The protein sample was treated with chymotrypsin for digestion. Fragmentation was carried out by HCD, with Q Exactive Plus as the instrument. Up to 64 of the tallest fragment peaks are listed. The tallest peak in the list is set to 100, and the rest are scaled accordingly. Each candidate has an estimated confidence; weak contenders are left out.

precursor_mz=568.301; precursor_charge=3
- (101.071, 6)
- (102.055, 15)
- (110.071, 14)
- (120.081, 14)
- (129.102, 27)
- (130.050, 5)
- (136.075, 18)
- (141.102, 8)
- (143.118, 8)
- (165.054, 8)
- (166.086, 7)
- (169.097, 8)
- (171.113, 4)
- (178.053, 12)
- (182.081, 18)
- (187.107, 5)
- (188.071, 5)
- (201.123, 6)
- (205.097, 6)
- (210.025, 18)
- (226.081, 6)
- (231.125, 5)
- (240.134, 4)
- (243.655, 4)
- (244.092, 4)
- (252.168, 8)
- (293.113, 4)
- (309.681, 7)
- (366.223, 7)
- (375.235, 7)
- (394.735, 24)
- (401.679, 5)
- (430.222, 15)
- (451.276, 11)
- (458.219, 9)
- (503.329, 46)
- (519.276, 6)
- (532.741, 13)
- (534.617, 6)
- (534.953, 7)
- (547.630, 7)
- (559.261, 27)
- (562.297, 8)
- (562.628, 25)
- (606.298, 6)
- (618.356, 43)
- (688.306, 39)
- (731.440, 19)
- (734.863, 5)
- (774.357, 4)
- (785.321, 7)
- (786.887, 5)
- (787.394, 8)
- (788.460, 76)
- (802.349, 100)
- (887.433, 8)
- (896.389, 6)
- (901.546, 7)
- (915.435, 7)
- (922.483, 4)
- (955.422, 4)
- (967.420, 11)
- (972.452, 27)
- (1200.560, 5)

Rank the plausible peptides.
RC[+57.0215]LEENLGIDKRVT
Match probability: 99%

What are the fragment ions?
802.349 b6, 788.460 y7, 503.329 y4, 618.356 y5, 688.306 b5, 972.452 b8, 559.261 b4, 562.628 precursor-17(3+), 394.735 y7(2+), 731.440 y6, 430.222 b3, 102.055 y1-18, 451.276 y8(2+), 458.219 b7(2+), 143.118 internal LG-28, 562.297 precursor-18(3+), 252.168 y4(2+), 887.433 a7, 309.681 y5(2+), 901.546 y8, 375.235 y3, 785.321 b6-17, 915.435 b7, 366.223 y6(2+), 226.081 internal EN-18, 201.123 y2-18, 401.679 b6(2+), 1200.560 b10, 243.655 y4-17(2+), 774.357 a6, 955.422 b8-17, 171.113 internal LG, 244.092 internal EN

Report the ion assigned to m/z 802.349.
It is b6 at m/z 802.349: the first 6 residues (RCLEEN), charge 1+.

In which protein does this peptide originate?
Excitatory amino acid transporter 2 (SLC1A2, P43004), residues 373 to 386.

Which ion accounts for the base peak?
m/z 802.349 is labelled b6, which refers to the first 6 residues (RCLEEN), charge 1+.